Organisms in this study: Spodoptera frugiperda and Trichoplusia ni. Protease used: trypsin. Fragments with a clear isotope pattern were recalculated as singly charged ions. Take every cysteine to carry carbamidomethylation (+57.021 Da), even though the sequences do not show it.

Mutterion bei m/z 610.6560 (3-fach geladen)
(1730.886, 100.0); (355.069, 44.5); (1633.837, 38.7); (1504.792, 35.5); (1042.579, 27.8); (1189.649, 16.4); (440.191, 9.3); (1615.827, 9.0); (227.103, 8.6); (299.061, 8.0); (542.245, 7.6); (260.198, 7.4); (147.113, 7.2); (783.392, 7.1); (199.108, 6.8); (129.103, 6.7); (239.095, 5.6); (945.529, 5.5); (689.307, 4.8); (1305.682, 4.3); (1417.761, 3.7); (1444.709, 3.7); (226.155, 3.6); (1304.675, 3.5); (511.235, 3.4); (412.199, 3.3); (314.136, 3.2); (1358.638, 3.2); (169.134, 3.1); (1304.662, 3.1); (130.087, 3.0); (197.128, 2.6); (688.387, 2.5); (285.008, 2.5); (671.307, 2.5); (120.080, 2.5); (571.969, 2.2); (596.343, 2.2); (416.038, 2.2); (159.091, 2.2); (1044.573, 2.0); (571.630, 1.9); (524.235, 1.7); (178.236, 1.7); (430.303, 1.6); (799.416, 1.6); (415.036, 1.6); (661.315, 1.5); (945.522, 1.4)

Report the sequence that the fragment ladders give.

A neutral mass of 1828.946 Da follows from the precursor at m/z 610.6560 with charge 3+.

Take water plus a proton (19.018) as the start and read the y series from the C-terminus:
y1 147.113: +128.095 = K
y2 260.198: +113.085 = L/I
y4 430.303: +170.105 = tentatively A + V, or G + L/I, order unknown
y6 688.387: +258.084 = a mass that would fit E + E
y8 945.522: +257.135 = tentatively A + W, or E + K, or R + T, order unknown
y9 1042.579: +97.057 = P
y10 1189.649: +147.070 = F
y11 1304.675: +115.026 = D
y12 1417.761: +113.086 = L/I
y13 1504.792: +87.031 = S
y14 1633.837: +129.045 = E
y15 1730.886: +97.049 = P
Spacing between the final y ion and MH+: 99.07 = V

What the steps support is VPESLDFP[257.135 Da][258.084 Da][170.105 Da]LK; they leave the rest open. Mass does not tell L from I, so L stands for either.

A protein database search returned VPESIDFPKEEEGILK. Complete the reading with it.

KE weighs 257.138, for the gap of 257.135.
EE weighs 258.085, for the gap of 258.084.
GI weighs 170.106, for the gap of 170.105.
Its calculated mass is 1828.946 Da, and the precursor gives 1828.946.

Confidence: almost certain
Matched peaks:
  120.080 imm F
  129.103 y1-H2O
  130.087 y1-NH3
  147.113 y1
  169.134 a2
  197.128 b2
  199.108 int. PE-CO
  226.155 int. PK
  227.103 int. PE
  260.198 y2
  314.136 int. PES
  430.303 y4
  542.245 int. PESID
  688.387 y6
  799.416 y7-H2O
  945.522 y8
  1042.579 y9
  1189.649 y10
  1304.675 y11
  1305.682 y11 isotope
  1417.761 y12
  1504.792 y13
  1615.827 y14-H2O
  1633.837 y14
  1730.886 y15